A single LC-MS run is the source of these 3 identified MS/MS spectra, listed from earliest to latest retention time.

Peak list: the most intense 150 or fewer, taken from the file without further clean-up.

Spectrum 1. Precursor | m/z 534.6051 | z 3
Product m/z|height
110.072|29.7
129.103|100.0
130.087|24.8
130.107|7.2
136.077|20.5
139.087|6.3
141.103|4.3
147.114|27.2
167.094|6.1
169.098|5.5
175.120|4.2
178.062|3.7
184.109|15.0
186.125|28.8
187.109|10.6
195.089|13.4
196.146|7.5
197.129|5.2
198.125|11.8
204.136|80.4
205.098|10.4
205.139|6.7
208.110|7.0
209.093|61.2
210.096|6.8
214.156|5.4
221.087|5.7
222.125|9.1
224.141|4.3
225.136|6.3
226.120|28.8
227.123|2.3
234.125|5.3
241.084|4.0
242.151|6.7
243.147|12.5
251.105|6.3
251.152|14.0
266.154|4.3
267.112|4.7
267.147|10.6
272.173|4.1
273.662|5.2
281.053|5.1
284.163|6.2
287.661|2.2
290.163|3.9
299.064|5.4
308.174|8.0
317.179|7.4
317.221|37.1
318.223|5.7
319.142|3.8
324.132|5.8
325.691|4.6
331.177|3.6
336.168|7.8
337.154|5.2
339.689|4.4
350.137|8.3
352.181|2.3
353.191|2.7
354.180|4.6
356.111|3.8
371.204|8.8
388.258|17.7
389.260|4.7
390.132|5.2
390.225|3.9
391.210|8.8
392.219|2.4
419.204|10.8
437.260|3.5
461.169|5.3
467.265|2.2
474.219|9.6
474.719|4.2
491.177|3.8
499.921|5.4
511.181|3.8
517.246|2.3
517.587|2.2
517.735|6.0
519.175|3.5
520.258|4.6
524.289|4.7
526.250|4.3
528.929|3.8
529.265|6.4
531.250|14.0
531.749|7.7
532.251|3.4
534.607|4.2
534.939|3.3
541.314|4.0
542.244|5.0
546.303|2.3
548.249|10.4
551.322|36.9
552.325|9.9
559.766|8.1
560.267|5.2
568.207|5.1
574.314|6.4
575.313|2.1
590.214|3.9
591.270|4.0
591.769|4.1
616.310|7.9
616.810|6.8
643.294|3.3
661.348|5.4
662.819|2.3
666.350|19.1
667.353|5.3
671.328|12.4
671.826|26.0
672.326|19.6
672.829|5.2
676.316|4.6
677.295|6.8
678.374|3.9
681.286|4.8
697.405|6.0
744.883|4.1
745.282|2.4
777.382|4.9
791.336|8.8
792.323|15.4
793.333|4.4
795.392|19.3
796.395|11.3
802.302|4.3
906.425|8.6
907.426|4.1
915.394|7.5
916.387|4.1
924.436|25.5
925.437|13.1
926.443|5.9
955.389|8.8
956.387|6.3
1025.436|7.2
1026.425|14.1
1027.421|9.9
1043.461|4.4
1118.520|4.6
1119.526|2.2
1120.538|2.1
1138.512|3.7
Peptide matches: {"NKQLGHEEDYALGK": 0.99}
Peak labels: 110.072 imm H, 129.103 y1-H2O, 130.087 y1-NH3, 130.107 y1-H2O M+1, 136.077 imm Y, 147.114 y1, 167.094 int(GH-CO), 186.125 y2-H2O, 187.109 y2-NH3, 195.089 int(GH), 204.136 y2, 205.139 y2 M+1, 214.156 int(QL-CO), 225.136 b2-H2O, 226.120 b2-NH3, 227.123 b2-NH3 M+1, 242.151 int(QL), 243.147 b2, 267.112 int(HE), 308.174 int(LGH), 317.221 y3, 318.223 y3 M+1, 324.132 int(GHE), 331.177 b6-NH3 2+, 339.689 b6 2+, 350.137 int(DYA), 354.180 b3-NH3, 371.204 b3, 388.258 y4, 389.260 y4 M+1, 467.265 b4-NH3, 511.181 int(HEED), 517.246 b9-H2O 2+, 517.735 b9-NH3 2+, 524.289 b5-NH3, 526.250 b9 2+, 528.929 precursor-NH3 3+, 529.265 precursor-NH3 3+ M+1, 531.250 y9 2+, 531.749 y9 2+ M+1, 532.251 y9 2+ M+2, 534.607 precursor 3+, 534.939 precursor 3+ M+1, 541.314 b5, 551.322 y5, 552.325 y5 M+1, 559.766 y10 2+, 560.267 y10 2+ M+1, 616.310 y11 2+, 616.810 y11 2+ M+1, 643.294 b11 2+, 661.348 b6-NH3, 666.350 y6, 667.353 y6 M+1, 671.328 y12-H2O 2+, 671.826 y12-NH3 2+, 672.326 y12-NH3 2+ M+1, 672.829 y12-NH3 2+ M+2, 678.374 b6, 777.382 y7-H2O, 795.392 y7, 796.395 y7 M+1, 906.425 y8-H2O, 907.426 y8-H2O M+1, 924.436 y8, 925.437 y8 M+1, 926.443 y8 M+2, 1118.520 y10, 1119.526 y10 M+1, 1120.538 y10 M+2

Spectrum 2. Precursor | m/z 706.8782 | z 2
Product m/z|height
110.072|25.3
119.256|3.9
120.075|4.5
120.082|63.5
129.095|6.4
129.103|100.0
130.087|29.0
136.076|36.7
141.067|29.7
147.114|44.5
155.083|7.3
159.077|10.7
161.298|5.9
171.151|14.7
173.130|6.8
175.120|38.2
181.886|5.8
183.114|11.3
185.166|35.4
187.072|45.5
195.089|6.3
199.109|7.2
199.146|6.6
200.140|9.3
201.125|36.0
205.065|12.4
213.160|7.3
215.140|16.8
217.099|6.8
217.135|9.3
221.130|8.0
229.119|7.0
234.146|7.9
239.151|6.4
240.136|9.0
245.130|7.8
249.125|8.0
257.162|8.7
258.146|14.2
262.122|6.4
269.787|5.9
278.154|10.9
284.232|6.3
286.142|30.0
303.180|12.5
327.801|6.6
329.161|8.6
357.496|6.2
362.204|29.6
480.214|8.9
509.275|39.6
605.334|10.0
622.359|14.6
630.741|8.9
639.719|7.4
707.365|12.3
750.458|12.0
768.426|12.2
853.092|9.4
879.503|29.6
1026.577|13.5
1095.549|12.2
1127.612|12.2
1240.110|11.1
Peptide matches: {"GEVTFEKIFSQK": 0.99}
Peak labels: 120.082 imm F, 129.103 y1-H2O, 130.087 y1-NH3, 147.114 y1, 159.077 a2, 187.072 b2, 257.162 y2-H2O, 258.146 a3, 286.142 b3, 362.204 y3, 509.275 y4, 605.334 y5-NH3, 622.359 y5, 750.458 y6, 879.503 y7, 1026.577 y8, 1127.612 y9

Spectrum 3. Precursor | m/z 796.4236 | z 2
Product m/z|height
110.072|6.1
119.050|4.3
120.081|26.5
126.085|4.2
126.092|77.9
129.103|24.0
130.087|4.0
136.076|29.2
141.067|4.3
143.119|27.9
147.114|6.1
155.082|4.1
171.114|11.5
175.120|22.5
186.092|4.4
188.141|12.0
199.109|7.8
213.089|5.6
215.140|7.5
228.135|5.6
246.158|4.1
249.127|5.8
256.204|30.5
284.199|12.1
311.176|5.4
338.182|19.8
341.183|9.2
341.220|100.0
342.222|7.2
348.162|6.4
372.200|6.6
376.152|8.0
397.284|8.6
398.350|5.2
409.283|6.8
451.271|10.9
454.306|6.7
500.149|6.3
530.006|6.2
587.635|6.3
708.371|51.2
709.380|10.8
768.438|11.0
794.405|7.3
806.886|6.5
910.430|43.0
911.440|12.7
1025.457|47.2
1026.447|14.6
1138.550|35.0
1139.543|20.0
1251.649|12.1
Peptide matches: {"(+42.01)-GIKLLDSDQELYR": 0.95}
Peak labels: 136.076 imm Y, 175.120 y1, 338.182 y2, 341.220 b3, 342.222 b3 M+1, 451.271 y3, 454.306 b4, 708.371 y5, 709.380 y5 M+1, 910.430 y7, 911.440 y7 M+1, 1025.457 y8, 1138.550 y9

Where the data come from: The material is from Homo sapiens. The proteins were cleaved with trypsin. Fragment ions were generated by HCD.